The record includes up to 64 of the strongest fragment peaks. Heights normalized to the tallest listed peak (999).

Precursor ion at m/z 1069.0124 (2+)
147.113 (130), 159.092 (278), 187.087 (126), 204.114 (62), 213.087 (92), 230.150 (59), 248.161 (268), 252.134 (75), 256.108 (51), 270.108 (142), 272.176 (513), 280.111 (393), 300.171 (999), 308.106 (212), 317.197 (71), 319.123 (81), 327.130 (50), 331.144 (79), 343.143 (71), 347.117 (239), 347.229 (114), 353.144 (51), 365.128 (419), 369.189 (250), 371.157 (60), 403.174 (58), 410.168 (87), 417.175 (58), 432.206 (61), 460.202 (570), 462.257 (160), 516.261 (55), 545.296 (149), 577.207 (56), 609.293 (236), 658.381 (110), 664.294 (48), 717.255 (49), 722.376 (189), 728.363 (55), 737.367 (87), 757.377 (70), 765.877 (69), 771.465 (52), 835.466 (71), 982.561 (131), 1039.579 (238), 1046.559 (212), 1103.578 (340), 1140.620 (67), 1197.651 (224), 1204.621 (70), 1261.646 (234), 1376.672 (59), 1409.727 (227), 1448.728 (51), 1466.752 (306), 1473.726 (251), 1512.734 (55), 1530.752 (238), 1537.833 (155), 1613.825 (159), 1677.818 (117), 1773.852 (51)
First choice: IWC(+57.02)FGPDGTGPNLLM(+15.99)DVTK
Confidence: confident, 99%
Alternatives: n/a
Error: +3.9 ppm | Protein: Elongation factor 2 (eef-2, P29691) | Observed mass: 2136.010 Da
Peak labels:
- y1 +K, 147.113
- y2 +T, 248.161
- y3 +V, 347.229
- y4 +D, 462.257
- y5 +M(+15.99), 609.293
- y6 +L, 722.376
- y7 +L, 835.466
- y9 +PN, 1046.559
- y10 +G, 1103.578
- y11 +T, 1204.621
- y12 +G, 1261.646
- y13 +D, 1376.672
- y14 +P, 1473.726
- y14++, 737.367
- y15 +G, 1530.752
- y15++, 765.877
- y16 +F, 1677.818
- b2 +IW, 300.171
- b3 +C(+57.02), 460.202
- b5 +FG, 664.294
- y2-H2O, 230.150
- y5-CH4SO, 545.296
- y6-CH4SO, 658.381
- y7-CH4SO, 771.465
- y9-CH4SO, 982.561
- y10-CH4SO, 1039.579
- y11-CH4SO, 1140.620
- y12-CH4SO, 1197.651
- y14-CH4SO, 1409.727
- y14-H2O++, 728.363
- y15-CH4SO, 1466.752
- y15-H2O, 1512.734
- y16-CH4SO, 1613.825
- y17-CH4SO, 1773.852
- a2, 272.176
- a3, 432.206
- internal-PD, 213.087
- internal-GPD, 270.108
- internal-C(+57.02)F-CO, 280.111
- internal-C(+57.02)F, 308.106
- internal-WC(+57.02)-CO, 319.123
- internal-GPDG, 327.130
- internal-WC(+57.02), 347.117
- internal-C(+57.02)FG, 365.128
- internal-PDGT, 371.157
- internal-FGPD, 417.175
- W immonium, 159.092

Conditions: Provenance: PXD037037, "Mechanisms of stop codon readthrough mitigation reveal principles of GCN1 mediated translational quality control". The study covers Caenorhabditis elegans and Homo sapiens. For digestion, trypsin was used. Instrument: Q Exactive HF; fragmentation: HCD.